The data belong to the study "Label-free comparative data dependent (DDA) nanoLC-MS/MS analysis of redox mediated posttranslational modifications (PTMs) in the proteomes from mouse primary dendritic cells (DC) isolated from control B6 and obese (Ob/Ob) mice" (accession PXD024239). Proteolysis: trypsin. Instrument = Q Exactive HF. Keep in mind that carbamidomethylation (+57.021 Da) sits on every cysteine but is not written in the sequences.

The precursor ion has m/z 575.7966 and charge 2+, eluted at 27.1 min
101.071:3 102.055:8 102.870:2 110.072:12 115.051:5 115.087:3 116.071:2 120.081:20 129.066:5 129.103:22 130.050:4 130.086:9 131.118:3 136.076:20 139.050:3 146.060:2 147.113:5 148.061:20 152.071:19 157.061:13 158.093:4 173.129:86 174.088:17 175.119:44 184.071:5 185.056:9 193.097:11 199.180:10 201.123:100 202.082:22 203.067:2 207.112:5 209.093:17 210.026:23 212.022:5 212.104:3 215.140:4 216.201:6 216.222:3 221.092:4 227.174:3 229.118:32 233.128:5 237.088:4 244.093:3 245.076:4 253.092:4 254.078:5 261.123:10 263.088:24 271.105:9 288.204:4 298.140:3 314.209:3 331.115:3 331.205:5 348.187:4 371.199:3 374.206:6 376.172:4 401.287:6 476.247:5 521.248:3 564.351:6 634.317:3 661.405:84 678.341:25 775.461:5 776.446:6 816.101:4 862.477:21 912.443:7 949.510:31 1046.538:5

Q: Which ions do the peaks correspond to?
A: 175.119 [y1+ +R]; 288.204 [y2+ +I]; 401.287 [y3+ +L]; 564.351 [y4+ +Y]; 661.405 [y5+ +P]; 331.205 [y5++]; 862.477 [y7+ +SN]; 949.510 [y8+ +S]; 202.082 [b2+ +NS]; 158.093 [y1-NH3+]; 184.071 [b2-H2O+]; 185.056 [b2-NH3+]; 271.105 [b3-H2O+]; 174.088 [a2+]; 261.123 [a3+]; 374.206 [PYL internal]; 136.076 [immonium Y]

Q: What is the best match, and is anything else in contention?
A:
1) NSSSNPYLIR (prob. 0.99)

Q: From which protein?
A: Metastasis-associated protein MTA1 (Mta1, Q8K4B0), residues 16 to 25; the same sequence is also encoded elsewhere (other genes: 1).

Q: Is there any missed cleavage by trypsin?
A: None present.